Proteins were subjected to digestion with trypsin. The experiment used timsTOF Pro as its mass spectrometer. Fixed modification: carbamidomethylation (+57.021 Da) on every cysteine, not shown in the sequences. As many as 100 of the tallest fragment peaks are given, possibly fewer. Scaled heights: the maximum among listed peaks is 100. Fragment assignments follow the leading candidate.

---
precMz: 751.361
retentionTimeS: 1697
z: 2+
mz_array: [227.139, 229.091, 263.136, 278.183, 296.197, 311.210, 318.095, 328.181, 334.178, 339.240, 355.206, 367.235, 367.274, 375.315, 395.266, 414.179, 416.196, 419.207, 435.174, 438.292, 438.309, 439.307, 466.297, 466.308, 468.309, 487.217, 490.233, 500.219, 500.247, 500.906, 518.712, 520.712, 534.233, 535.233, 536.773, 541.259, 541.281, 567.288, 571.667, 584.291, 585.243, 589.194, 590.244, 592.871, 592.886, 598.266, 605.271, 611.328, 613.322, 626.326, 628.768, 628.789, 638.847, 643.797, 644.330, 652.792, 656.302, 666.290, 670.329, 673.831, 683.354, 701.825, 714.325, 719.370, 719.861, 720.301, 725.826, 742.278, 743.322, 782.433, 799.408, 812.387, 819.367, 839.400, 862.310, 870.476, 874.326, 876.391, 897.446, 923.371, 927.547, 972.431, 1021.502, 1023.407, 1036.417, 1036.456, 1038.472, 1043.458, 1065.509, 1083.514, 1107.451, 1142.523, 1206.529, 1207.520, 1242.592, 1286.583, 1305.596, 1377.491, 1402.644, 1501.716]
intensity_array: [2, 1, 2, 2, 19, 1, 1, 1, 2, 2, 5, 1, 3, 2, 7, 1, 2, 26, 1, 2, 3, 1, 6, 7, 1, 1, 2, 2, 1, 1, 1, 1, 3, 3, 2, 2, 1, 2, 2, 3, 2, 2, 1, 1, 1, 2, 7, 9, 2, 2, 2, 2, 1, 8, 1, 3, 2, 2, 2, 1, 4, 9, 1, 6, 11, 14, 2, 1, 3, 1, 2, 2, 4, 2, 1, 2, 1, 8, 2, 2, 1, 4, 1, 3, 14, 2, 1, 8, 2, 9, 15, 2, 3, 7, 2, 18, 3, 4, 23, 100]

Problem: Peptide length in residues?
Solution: 14 residues.

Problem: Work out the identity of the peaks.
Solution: b3-H2O at 278.18 | b3 at 296.20 | y3-CH4SO at 355.21 | int. PVVA at 367.24 | b4 at 395.27 | y3 at 419.21 | a5 at 438.31 | b5 at 466.30 | y9 2+ at 518.71 | y4 at 534.23 | y5 at 605.27 | b6 at 626.33 | y6-CH4SO at 656.30 | b7 at 683.35 | y13 2+ at 701.83 | y6 at 720.30 | y8-CH4SO at 812.39 | y7 at 819.37 | y8 at 876.39 | b9 at 897.45 | y9 at 1036.42 | y10-CH4SO at 1043.46 | b11-H2O at 1065.51 | b11 at 1083.51 | y10 at 1107.45 | y11-CH4SO at 1142.52 | y11 at 1206.53 | y12 at 1305.60 | y13 at 1402.64 | prec at 1501.72

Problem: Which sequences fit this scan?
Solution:
1. VPVVACGVDADPM(ox)R [99%]

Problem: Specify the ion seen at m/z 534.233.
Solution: The peak at m/z 534.233 is assigned to y4, which represents the last 4 residues (DPMR), charge 1+.

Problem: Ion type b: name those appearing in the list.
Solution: b3, b4, b5, b6, b7, b9 and b11.

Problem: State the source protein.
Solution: Transcriptional regulatory protein FlbD (flbD, P17899), residues 71 to 84.

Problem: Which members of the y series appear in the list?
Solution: y3, y4, y5, y6, y7, y8, y9, y10, y11, y12 and y13.